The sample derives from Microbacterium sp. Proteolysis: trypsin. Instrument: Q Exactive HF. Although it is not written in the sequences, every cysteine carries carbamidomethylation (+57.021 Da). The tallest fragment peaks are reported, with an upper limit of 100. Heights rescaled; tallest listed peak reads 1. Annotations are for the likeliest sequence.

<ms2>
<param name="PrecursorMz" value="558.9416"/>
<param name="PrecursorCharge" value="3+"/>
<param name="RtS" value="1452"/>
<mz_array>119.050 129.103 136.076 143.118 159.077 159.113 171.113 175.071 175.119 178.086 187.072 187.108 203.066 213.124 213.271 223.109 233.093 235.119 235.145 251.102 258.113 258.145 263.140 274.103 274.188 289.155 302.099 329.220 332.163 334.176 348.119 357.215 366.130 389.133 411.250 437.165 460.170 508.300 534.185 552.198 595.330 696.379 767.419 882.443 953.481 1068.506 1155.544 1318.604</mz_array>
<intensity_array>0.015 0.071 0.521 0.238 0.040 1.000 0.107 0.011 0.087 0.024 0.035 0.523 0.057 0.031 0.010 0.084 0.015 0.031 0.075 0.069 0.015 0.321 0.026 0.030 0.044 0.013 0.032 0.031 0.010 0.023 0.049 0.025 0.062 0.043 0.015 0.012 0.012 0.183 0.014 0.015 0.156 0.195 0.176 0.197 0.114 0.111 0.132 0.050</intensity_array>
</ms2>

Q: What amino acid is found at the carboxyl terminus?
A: That is arginine (R).

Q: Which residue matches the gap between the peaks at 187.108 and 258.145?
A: With a residue mass of 71.037, alanine (A) matches the gap of 71.037.

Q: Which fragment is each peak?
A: 136.076 imm. Y | 143.118 VA-CO internal | 159.077 DA-CO internal | 159.113 a2 | 171.113 VA internal | 175.071 SD-CO internal | 175.119 y1 | 187.072 DA internal | 187.108 b2 | 203.066 SD internal | 223.109 YS-CO internal | 233.093 YS-H2O internal | 235.119 PH internal | 235.145 VY-CO internal | 251.102 YS internal | 258.145 b3 | 263.140 VY internal | 274.103 SDA internal | 274.188 y2 | 302.099 DAD internal | 329.220 a4 | 334.176 AVY internal | 348.119 YSD-H2O internal | 357.215 b4 | 366.130 YSD internal | 389.133 SDAD internal | 411.250 y3 | 437.165 YSDA internal | 508.300 y4 | 595.330 y5 | 696.379 y6 | 767.419 y7 | 882.443 y8 | 953.481 y9 | 1068.506 y10 | 1155.544 y11 | 1318.604 y12

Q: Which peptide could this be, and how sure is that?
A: SVAVYSDADATSPHVR
ID confidence: secure